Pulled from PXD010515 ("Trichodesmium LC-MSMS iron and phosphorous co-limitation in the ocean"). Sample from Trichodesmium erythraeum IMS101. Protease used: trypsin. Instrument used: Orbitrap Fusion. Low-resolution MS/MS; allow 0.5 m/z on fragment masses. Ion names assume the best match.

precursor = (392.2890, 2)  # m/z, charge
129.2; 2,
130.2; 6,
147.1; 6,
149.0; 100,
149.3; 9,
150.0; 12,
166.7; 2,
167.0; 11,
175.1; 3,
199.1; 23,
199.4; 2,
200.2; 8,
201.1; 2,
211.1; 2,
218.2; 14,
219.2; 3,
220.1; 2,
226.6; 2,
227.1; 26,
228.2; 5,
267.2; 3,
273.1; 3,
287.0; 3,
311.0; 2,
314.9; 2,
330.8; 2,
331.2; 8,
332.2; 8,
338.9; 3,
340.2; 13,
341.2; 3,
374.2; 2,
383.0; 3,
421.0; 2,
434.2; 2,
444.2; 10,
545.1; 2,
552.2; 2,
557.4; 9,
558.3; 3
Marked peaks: y1+ +K at 147.1 | y2+ +A at 218.2 | y3+ +I at 331.2 | y4+ +L at 444.2 | y5+ +L at 557.4 | b2+ +LL at 227.1 | b3+ +L at 340.2 | a2+ at 199.1 | y5+ isotope at 558.3
Best candidate: LLLLIAK (99%)
Molecular formula: C39H74N8O8
Calculated mass: 782.5630 Da
Mass error: +0.6 ppm
Share of listed intensity explained: 35%
Bonds covered: 5 of 6
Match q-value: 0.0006
Source protein: Lytic transglycosylase, catalytic (Tery_2092, Q113J3)
Location: 195-201
Organism: Trichodesmium erythraeum
Precursor neutral mass: 782.563 Da
Residues whose order the peaks leave open: none